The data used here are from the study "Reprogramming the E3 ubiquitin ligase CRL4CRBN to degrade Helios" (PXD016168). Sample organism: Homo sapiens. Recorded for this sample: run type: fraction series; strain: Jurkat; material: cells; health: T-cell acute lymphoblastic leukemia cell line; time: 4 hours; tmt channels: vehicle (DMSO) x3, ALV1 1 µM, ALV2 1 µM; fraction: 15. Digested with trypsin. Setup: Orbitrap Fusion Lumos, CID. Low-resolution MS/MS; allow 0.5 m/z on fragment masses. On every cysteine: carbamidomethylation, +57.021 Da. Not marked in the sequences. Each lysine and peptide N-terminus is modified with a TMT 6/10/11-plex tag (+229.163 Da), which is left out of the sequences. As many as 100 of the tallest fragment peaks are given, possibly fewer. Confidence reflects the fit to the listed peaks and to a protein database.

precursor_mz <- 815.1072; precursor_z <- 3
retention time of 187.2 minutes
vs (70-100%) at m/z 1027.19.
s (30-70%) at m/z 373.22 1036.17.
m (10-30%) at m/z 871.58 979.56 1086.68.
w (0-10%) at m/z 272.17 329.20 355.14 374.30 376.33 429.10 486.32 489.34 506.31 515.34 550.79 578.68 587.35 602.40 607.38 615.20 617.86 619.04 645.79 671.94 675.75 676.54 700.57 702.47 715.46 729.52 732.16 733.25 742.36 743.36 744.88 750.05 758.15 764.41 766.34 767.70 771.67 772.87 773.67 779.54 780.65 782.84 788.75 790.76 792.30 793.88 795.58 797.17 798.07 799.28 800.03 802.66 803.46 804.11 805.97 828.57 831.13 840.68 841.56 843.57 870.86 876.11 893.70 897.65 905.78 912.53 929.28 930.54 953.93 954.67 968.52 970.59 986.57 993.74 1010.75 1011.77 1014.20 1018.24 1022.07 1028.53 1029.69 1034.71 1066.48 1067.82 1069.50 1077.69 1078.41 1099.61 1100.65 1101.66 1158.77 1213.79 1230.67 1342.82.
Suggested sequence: QMLLGASVALEN[+0.9840]GNIDTITPR
Confidence in the match: near certain, 98%
Modifications: deamidation on N12
Share of listed intensity explained: 62%
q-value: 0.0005
Protein match: Dedicator of cytokinesis protein 10 (DOCK10, Q96BY6)
Protein's organism: Homo sapiens
Neutral mass: 2442.300 Da
Residues whose order the peaks leave open: Q1-L4, G5-A6, S7-V8, A9-L10, G13-I15, P20-R21
Matched peaks: 272.17 [y2+] | 355.14 [y3-H2O+] | 373.22 [y3+] | 374.30 [y3+ M+1] | 587.35 [y5+] | 671.94 [b11++] | 702.47 [y6+] | 715.46 [b4+] | 843.57 [b6+] | 871.58 [b15++] | 970.59 [b17-H2O++] | 979.56 [b17++] | 986.57 [y9+] | 1027.19 [b18-H2O++] | 1029.69 [b8+] | 1036.17 [b18++] | 1077.69 [b19-H2O++] | 1086.68 [b19++] | 1213.79 [b10+]